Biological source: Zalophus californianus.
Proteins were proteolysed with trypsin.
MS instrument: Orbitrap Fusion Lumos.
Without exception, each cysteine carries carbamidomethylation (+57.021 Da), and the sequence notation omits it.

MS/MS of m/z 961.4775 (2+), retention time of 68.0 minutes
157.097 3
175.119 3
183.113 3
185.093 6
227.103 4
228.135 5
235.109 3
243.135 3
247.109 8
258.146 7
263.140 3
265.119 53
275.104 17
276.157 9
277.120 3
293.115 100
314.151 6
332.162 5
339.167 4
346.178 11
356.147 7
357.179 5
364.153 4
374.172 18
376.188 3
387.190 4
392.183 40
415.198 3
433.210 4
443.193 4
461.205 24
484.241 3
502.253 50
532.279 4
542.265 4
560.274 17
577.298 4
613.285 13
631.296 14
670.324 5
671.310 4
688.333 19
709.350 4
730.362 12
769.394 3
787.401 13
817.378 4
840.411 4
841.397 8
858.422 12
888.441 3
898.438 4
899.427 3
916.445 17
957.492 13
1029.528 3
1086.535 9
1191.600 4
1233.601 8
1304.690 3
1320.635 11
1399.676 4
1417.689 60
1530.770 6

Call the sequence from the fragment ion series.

Precursor m/z = 961.4775, charge = 2+, neutral mass = 1920.940 Da.

y fragments, read from the C-terminus, starting with one water and one proton (19.018):
y2 276.157: +257.139 = possibly E + K, or R + T
y4 502.253: +226.096 = possibly E + P
y5 631.296: +129.043 = E
y6 730.362: +99.066 = V
y7 858.422: +128.060 = Q
y8 957.492: +99.070 = V
y9 1086.535: +129.043 = E
y10 1233.601: +147.066 = F
y11 1320.635: +87.034 = S
y12 1417.689: +97.054 = P
y13 1530.770: +113.081 = L/I
Final y -> MH+: 391.18 = unidentified residues

b series, N-terminal end first, starting from the mass of a proton (1.007):
b2 293.115: +292.108 = possibly E + Y
b3 392.183: +99.068 = V

These singly charged ions give only part of the sequence: [292.108]VLPSFEVQVE[226.096][257.139]. Each L may be isoleucine.

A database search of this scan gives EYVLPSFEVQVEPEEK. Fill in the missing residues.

292.108 = EY (calculated 292.106)
226.096 = PE (calculated 226.095)
257.139 = EK (calculated 257.138)
The peptide's calculated mass is 1920.936 Da.

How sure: confident
What each peak is: internal PS-CO at 157.097, internal PS at 185.093, internal EP at 227.103, internal VQ at 228.135, internal SF at 235.109, y2-H2O at 258.146, internal YV at 263.140, a2 at 265.119, b2-H2O at 275.104, y2 at 276.157, internal FE at 277.120, b2 at 293.115, internal PSF-H2O at 314.151, internal PSF at 332.162, internal EVQ-H2O at 339.167, internal EPE at 356.147, internal EVQ at 357.179, internal SFE at 364.153, b3-H2O at 374.172, internal FEV at 376.188, y3-H2O at 387.190, b3 at 392.183, internal PSFE at 461.205, y4-H2O at 484.241, y4 at 502.253, internal PSFEV at 560.274, y5-H2O at 613.285, y5 at 631.296, internal PSFEVQ at 688.333, y12++ at 709.350, y6 at 730.362, y7-H2O at 840.411, y7-NH3 at 841.397, y7 at 858.422, y15-NH3++ at 888.441, y8 at 957.492, y9 at 1086.535, y10 at 1233.601, y11 at 1320.635, y12-H2O at 1399.676, y12 at 1417.689, y13 at 1530.770